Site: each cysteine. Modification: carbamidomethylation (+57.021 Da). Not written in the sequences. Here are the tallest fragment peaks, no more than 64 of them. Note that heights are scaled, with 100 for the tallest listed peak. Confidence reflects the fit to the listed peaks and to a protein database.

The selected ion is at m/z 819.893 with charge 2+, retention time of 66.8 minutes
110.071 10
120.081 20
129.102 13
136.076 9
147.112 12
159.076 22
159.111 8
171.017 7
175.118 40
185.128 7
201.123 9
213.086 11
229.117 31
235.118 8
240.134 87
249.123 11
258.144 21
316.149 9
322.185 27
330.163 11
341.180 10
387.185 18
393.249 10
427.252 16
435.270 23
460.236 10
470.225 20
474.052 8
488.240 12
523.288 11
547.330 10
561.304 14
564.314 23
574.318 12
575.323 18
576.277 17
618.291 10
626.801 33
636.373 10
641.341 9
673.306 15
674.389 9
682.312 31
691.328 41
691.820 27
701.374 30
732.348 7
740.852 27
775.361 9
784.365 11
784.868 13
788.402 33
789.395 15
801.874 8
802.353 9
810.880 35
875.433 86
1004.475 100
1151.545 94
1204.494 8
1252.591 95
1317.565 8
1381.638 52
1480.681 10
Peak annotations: 1004.475 (y8+); 1252.591 (y10+); 1151.545 (y9+); 240.134 (b3-H2O+); 875.433 (y7+); 1381.638 (y11+); 691.328 (y11++); 175.118 (y1+); 810.880 (prec-H2O++); 626.801 (y10++); 788.402 (y6+); 682.312 (y11-H2O++); 229.117 (int(VE)); 701.374 (y5+); 740.852 (y12++); 322.185 (y2+); 435.270 (y3+); 564.314 (y4+); 159.076 (b2+); 258.144 (b3+); 120.081 (F immonium); 470.225 (b5-H2O+); 387.185 (b4+); 576.277 (y9++); 784.868 (y13++ M+1); 488.240 (b5+); 784.365 (y13++); 330.163 (int(VET)); 249.123 (int(TF)); 618.291 (y10-NH3++); 460.236 (a5+); 1480.681 (y12+); 110.071 (H immonium); 201.123 (int(VE-CO)); 316.149 (int(SVE)); 775.361 (y13-H2O++); 1204.494 (b11+); 732.348 (y12-NH3++)
Putative peptide: ASVETFESSHEIFR
Estimated confidence: high
PTMs: none
Molecular formula: C72H107N19O25
Theoretical neutral mass: 1637.7686 Da
Intensity explained: 80%
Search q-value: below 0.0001
From protein: Pathogen-related protein (AXG93_2623s1010, A0A176VDQ5)
Protein's organism: Marchantia polymorpha
Measured neutral mass: 1637.771 Da
Order not fixed by the main ion series: none

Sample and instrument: Sample: Marchantia polymorpha. Experimental condition: run type: fraction series; material: thallus with rhizoids; pooled conditions: Tak-1, Tak-2, Mpfer-1, Mpmri-1; extract: strong cation exchange fractionation; fraction: SCX fraction 8. Enzyme used for proteolysis: trypsin. Spectra from Q Exactive Plus, fragmentation method HCD.